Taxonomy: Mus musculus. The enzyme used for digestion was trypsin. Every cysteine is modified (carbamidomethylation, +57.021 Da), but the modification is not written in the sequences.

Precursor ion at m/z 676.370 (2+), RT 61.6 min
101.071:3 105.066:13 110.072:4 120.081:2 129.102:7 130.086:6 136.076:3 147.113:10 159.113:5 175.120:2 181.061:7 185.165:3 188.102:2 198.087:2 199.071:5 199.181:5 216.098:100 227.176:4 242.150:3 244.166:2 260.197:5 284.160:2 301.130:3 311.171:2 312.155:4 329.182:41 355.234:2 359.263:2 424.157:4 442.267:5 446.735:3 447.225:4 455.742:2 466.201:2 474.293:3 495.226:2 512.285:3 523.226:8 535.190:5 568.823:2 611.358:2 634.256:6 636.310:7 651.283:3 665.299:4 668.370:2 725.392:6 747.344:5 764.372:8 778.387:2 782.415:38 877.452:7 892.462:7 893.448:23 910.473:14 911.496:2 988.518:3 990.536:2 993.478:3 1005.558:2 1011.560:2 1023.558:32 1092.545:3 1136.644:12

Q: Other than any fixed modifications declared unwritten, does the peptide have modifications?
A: No reportable modification.

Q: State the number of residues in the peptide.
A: Length: 13 residues.

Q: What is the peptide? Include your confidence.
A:
1. SQILQGGGHDVIK: 99%

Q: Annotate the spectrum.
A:
147.113,y1
260.197,y2
359.263,y3
474.293,y4
668.370,y6
725.392,y7
782.415,y8
910.473,y9
455.742,y9++
1023.558,y10
512.285,y10++
1136.644,y11
568.823,y11++
216.098,b2
329.182,b3
442.267,b4
993.478,b10
1092.545,b11
129.102,y1-H2O
130.086,y1-NH3
892.462,y9-H2O
893.448,y9-NH3
446.735,y9-H2O++
447.225,y9-NH3++
198.087,b2-H2O
199.071,b2-NH3
311.171,b3-H2O
312.155,b3-NH3
188.102,a2
199.181,internal IL-CO
227.176,internal IL
242.150,internal QI
355.234,internal QIL
101.071,Imm-Q
110.072,Imm-H

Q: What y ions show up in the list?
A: y1, y2, y3, y4, y6, y7, y8, y9, y10 and y11.